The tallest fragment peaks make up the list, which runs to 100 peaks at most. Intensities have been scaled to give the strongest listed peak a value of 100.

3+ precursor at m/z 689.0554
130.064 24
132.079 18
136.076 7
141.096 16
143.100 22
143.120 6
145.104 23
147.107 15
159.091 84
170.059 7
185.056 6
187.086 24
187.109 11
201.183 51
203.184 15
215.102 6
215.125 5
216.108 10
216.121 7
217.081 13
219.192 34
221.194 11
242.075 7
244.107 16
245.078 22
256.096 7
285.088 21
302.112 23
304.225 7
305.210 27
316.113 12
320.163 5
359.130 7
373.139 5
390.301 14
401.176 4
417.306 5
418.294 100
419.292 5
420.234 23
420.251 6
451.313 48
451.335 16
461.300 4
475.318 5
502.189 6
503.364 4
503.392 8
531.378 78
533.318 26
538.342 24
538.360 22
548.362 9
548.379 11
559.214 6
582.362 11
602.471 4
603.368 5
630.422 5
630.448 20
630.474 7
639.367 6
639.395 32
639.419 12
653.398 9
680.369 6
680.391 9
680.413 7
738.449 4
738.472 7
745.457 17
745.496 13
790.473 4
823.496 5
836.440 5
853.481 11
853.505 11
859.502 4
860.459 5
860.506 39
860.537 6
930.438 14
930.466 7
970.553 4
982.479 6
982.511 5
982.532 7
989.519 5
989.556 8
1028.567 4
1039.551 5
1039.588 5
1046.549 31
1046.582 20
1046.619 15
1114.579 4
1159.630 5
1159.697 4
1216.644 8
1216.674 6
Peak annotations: 451.31 y1 +K[+304.2054], 582.36 y2 +M, 653.40 y3 +A, 823.50 y5 +GL, 970.55 y6 +F, 420.23 b1 +[+304.2054]-D, 533.32 b2 +I, 680.39 b3 +F, 982.51 b6 +SSQ, 836.44 b5-H2O, 305.21 intact tag
Best match: [+304.2054]-DIFSSQLFGLAMK[+304.2054] (90%)
Calculated mass: 2064.1539 Da
Precursor mass error: -4.6 ppm
Matched intensity: 12%
Bond coverage: 9 of 12
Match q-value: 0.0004

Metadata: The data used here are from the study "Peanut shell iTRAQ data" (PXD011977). The biological source of the sample is Arachis hypogaea. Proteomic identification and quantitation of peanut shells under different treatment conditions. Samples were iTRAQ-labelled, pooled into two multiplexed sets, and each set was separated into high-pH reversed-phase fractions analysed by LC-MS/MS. The enzyme used for digestion was trypsin. MS used: TripleTOF 5600.